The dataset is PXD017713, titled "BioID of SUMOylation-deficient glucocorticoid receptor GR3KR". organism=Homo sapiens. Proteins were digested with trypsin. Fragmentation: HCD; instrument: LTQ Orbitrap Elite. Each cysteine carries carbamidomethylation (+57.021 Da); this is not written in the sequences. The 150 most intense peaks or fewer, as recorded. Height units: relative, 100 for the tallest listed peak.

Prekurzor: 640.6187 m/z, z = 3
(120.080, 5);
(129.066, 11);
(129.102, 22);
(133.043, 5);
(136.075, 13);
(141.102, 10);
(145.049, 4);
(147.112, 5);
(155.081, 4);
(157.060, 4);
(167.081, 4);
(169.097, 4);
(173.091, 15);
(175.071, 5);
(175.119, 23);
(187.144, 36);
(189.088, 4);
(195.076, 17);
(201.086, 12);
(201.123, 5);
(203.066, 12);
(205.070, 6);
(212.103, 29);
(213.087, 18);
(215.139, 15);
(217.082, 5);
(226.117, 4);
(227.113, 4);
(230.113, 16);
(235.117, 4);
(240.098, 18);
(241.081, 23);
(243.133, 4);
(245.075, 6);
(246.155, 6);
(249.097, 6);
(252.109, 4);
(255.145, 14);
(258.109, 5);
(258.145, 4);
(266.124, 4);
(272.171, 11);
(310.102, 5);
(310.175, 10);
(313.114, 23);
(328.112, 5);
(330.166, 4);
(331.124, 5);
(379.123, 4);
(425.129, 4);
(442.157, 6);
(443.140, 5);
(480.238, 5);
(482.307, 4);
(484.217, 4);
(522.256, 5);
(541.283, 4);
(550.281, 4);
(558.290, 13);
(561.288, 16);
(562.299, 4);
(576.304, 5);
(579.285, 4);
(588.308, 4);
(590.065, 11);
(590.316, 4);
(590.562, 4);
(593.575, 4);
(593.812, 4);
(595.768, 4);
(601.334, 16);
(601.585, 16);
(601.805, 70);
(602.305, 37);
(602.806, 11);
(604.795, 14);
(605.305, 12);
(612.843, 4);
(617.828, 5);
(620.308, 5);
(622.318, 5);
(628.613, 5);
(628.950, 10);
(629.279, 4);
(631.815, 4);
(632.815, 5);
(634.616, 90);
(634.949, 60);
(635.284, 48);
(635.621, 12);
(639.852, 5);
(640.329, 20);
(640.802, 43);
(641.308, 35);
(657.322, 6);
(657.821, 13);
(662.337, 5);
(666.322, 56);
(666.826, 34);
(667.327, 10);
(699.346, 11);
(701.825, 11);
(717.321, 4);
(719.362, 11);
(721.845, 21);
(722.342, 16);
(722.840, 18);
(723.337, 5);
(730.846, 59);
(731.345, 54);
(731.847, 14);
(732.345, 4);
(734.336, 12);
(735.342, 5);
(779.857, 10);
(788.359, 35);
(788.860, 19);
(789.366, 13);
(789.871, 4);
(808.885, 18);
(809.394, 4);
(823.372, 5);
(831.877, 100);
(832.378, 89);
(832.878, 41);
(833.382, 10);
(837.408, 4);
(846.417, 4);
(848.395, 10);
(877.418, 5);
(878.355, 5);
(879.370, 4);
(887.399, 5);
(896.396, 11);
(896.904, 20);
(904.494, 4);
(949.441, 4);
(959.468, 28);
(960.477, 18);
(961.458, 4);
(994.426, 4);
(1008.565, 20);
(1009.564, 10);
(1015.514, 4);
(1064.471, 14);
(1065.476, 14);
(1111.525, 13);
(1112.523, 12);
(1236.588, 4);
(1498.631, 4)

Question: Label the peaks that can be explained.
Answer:
- y1, 175.119
- y2, 272.171
- y5, 620.308
- y8, 959.468
- y8^2+, 480.238
- y9^2+, 558.290
- y10^2+, 601.805
- y11^2+, 666.322
- y12^2+, 730.846
- y13^2+, 788.359
- y14^2+, 831.877
- y15^2+, 896.396
- b2, 258.109
- y2-NH3, 255.145
- y11-H2O^2+, 657.322
- y12-H2O^2+, 721.845
- y15-H2O^2+, 887.399
- b2-H2O, 240.098
- b2-NH3, 241.081
- b3-NH3, 328.112
- b4-H2O, 442.157
- b4-NH3, 443.140
- a2, 230.113
- p-H2O^3+, 634.616
- internal SD-CO, 175.071
- internal ES-CO, 189.088
- internal SD, 203.066
- internal ES, 217.082
- internal PQ, 226.117
- internal DE, 245.075
- Imm-Y, 136.075
- y10^2+ isotope, 602.305
- y10^2+ 2nd isotope, 602.806
- p-H2O^3+ isotope, 634.949
- p-H2O^3+ 2nd isotope, 635.284
- p-H2O^3+ 3rd isotope, 635.621
- y11^2+ isotope, 666.826
- y11^2+ 2nd isotope, 667.327
- y12-H2O^2+ isotope, 722.342
- y12-H2O^2+ 2nd isotope, 722.840
- y12-H2O^2+ 3rd isotope, 723.337
- y12^2+ isotope, 731.345
- y12^2+ 2nd isotope, 731.847
- y12^2+ 3rd isotope, 732.345
- y13^2+ isotope, 788.860
- y13^2+ 2nd isotope, 789.366
- y13^2+ 3rd isotope, 789.871
- y14^2+ isotope, 832.378
- y14^2+ 2nd isotope, 832.878
- y14^2+ 3rd isotope, 833.382
- y15^2+ isotope, 896.904
- y8 isotope, 960.477

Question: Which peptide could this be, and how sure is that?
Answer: QESDEESRPQNANYPR
Posterior probability: 0.99
Alternatives: none found

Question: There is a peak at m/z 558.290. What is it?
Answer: What appears at m/z 558.290 is y9^2+, namely the last 9 residues (RPQNANYPR), charge 2+.

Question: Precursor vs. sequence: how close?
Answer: The computed m/z is 640.6208; the error is therefore -3.3 ppm.

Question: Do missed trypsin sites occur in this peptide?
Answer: The peptide contains none.